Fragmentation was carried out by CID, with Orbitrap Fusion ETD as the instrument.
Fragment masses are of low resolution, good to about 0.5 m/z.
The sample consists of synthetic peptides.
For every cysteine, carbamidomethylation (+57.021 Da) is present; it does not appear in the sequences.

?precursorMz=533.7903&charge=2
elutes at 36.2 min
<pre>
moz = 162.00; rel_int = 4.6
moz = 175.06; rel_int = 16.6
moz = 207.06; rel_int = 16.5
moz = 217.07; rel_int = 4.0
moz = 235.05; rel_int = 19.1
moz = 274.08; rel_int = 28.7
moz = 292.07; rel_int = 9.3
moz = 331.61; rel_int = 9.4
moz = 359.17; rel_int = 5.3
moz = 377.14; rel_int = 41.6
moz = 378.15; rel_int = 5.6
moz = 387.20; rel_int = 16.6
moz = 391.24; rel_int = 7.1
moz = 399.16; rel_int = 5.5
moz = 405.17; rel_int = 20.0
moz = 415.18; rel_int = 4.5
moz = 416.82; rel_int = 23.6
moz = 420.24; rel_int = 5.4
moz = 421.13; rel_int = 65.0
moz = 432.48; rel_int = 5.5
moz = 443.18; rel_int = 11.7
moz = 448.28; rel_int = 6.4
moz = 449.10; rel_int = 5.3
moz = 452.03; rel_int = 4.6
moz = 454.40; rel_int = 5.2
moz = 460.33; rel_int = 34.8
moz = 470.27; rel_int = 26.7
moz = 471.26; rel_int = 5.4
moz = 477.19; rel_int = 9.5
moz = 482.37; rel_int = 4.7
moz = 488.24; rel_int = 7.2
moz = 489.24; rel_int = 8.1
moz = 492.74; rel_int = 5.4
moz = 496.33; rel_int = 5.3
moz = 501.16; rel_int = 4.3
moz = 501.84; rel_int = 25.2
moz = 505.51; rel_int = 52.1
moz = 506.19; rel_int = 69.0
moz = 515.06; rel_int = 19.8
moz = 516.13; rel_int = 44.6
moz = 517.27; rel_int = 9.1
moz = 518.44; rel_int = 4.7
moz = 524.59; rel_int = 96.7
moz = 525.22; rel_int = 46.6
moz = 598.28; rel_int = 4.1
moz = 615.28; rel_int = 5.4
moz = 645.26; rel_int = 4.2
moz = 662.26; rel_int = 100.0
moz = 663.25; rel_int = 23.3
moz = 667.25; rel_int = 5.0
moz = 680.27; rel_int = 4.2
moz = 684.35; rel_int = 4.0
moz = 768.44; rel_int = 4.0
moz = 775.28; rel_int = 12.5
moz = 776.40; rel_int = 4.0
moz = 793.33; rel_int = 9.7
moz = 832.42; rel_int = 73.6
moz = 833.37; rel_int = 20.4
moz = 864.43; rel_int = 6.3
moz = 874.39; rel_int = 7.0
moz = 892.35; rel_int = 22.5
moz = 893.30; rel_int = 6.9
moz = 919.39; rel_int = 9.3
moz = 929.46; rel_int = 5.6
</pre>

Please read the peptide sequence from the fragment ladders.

Precursor at m/z 533.7903 and 2+, hence neutral mass 1065.566 Da.

The y series goes from the C-terminus, and its starting value is water plus a proton (19.018):
y1 175.06: +156.04 = R
y3 387.20: +212.14 = a gap that could be D + P, or L/I + V
y5 662.26: +275.06 = a gap that could be C(+57.02) + D, or F + K/Q, or K/Q + M(+15.99)
y7 832.42: +170.16 = a gap that could be A + V, or G + L/I
y8 919.39: +86.97 = S
MH+ - last y ion: 147.18 = F

b series from the N-terminal end, starting value H+ (1.007):
b2 235.05: +234.04 = a gap that could be A + Y, or F + S, or H + P, or M(+15.99) + S
b3 292.07: +57.02 = G
b4 405.17: +113.10 = L/I
b6 680.27: +275.10 = a gap that could be C(+57.02) + D, or F + K/Q, or K/Q + M(+15.99)
b7 793.33: +113.06 = L/I
b8 892.35: +99.02 = V
Subtract the last b ion from the whole peptide (MH+, less water): 156.21 = R

Reading, N- to C-terminus: FSGL<275.10>LVR (unresolved stretches are given as masses). L = Leu or Ile.

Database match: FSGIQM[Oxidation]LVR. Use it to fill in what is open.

The gap of 275.10 is QM[Oxidation], calculated 275.094.
Peptide mass: 1065.564 Da (calculated).

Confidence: 99%
Peak identities: 175.06 y1, 207.06 a2, 217.07 b2-H2O, 235.05 b2, 274.08 y2 or b3-H2O, 292.07 b3, 331.61 y5 2+, 387.20 y3, 405.17 b4, 416.82 y7 2+, 460.33 y8 2+, 524.59 p-H2O 2+, 645.26 y5-NH3, 662.26 y5, 680.27 b6, 775.28 b7-H2O or y6, 793.33 b7, 832.42 y7, 833.37 y7 isotope, 864.43 a8, 874.39 b8-H2O, 892.35 b8, 893.30 b8 isotope, 919.39 y8